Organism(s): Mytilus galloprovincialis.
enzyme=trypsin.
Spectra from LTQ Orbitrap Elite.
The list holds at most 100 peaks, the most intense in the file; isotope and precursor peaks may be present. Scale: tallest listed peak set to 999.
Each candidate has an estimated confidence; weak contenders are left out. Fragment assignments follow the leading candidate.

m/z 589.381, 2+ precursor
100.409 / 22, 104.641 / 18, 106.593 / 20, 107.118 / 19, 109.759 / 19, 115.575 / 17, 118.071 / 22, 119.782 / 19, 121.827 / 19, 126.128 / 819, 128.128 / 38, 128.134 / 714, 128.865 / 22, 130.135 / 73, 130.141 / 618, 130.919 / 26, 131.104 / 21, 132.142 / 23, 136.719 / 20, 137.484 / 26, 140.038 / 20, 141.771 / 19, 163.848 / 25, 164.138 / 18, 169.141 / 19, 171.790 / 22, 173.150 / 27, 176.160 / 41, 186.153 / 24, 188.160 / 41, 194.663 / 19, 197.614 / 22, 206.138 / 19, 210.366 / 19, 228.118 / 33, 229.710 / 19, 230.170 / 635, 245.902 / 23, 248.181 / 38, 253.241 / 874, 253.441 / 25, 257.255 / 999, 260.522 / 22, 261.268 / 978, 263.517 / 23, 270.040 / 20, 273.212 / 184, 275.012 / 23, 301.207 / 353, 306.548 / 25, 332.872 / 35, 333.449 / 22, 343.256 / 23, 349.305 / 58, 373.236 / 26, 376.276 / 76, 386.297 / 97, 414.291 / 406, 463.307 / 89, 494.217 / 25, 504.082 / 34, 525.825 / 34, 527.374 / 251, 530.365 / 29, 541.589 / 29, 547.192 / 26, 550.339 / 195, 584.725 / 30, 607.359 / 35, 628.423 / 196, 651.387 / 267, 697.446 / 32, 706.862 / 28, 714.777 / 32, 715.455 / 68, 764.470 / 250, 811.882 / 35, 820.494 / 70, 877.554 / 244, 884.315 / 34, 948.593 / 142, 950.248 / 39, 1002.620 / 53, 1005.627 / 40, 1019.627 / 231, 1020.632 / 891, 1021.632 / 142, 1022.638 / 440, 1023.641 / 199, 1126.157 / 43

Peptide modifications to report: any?
Affirmative: a TMT 6/10/11-plex tag on the N-terminus and a TMT 6/10/11-plex tag on K7.

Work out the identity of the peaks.
y1	376.276
y2	463.307
y3	550.339
y4	651.387
y5	764.470
y6	877.554
b1	301.207
b2	414.291
b3	527.374
b4	628.423
b5	715.455
b5-H2O	697.446
a1	273.212
a2	386.297
cleaved tag	230.170
reporter	126.128
reporter	128.128
reporter	128.134
reporter	130.135
reporter	130.141

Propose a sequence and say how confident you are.
[TMT6plex]-ALLTSSK[TMT6plex] (98%)

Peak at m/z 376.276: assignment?
m/z 376.276 corresponds to y1, i.e. the last residue (K), charge 1+.

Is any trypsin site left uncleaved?
Count: 0.

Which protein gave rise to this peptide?
Rieske domain-containing protein (MGAL_10B086507, A0A8B6CDT6), residues 498 to 504 (other genes whose proteins hold it: 1).

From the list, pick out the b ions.
b1, b2, b3, b4 and b5.